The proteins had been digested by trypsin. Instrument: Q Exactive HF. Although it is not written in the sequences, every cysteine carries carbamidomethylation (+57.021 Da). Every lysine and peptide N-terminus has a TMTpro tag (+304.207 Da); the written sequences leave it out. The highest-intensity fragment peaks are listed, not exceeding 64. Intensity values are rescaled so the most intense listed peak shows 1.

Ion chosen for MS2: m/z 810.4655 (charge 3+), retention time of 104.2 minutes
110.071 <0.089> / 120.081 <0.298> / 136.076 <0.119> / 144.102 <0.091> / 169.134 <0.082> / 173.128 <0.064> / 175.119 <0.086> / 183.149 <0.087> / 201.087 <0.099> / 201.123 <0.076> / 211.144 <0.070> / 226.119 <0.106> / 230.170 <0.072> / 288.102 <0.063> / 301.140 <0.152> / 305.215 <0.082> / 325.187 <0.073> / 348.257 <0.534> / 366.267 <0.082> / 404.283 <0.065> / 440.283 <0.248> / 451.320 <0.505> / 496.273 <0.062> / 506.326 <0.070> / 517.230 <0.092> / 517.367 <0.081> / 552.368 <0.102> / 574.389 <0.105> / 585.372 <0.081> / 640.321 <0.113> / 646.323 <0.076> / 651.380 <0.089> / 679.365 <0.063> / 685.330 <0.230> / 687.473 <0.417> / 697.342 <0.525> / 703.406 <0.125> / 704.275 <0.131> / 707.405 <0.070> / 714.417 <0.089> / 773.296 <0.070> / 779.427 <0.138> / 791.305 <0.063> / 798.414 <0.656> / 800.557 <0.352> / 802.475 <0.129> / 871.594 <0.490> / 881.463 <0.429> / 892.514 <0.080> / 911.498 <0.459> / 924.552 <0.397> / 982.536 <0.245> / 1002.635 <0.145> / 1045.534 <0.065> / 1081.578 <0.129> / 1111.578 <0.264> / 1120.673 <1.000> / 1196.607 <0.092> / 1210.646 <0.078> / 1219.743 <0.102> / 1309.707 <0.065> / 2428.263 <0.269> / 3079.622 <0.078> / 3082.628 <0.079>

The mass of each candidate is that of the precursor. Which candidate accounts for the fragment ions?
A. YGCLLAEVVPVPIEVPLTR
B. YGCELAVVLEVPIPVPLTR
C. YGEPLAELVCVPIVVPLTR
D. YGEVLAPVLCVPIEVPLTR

Option A, YGCLLAEVVPVPIEVPLTR. Matched b and y ions stand at 13 for A, 6 for B, 2 for C and 4 for D.

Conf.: confident, 99%
Ion assignments:
175.119,y1
585.372,y5
714.417,y6
924.552,y8
1120.673,y10
1219.743,y11
685.330,b3
798.414,b4
911.498,b5
982.536,b6
1111.578,b7
1210.646,b8
1309.707,b9
440.283,a1
136.076,imm. Y
305.215,intact tag